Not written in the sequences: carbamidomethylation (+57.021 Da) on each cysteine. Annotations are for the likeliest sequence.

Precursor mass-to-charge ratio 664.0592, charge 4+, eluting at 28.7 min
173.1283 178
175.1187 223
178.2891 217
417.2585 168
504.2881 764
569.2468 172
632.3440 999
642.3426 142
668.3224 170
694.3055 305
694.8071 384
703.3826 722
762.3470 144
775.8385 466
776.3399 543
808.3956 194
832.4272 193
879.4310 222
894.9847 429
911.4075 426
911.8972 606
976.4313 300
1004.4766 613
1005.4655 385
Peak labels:
y1: 175.1187
y2: 417.2585
y3: 504.2881
b5: 569.2468
y4: 632.3440
b6: 668.3224
b13++: 694.3055
b13++ isotope: 694.8071
y5: 703.3826
b14++: 775.8385
b14++ isotope: 776.3399
y6: 832.4272
b17++: 911.4075
y8: 1004.4766
Best match: HQGVM[Oxidation]VGM[Oxidation]GQKDSYVGDEAQSK[GG]R, 99%
Elemental formula: C107H173N35O40S2
Precursor mass error: +2.1 ppm
Bonds covered: 11 of 22
Order not shown by the fragments: H1-M5, G7-S13, G16-D17

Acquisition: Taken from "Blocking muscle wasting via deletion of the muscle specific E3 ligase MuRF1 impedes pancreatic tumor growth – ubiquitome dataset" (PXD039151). In terms of species, the sample is from Mus musculus. Conditions of this sample: material: tibialis anterior muscle (pooled); extract: diGly (K-ε-GG) ubiquitin remnant peptide enrichment. The digesting enzyme was trypsin. Instrument: Orbitrap Fusion Lumos (fragmentation by HCD).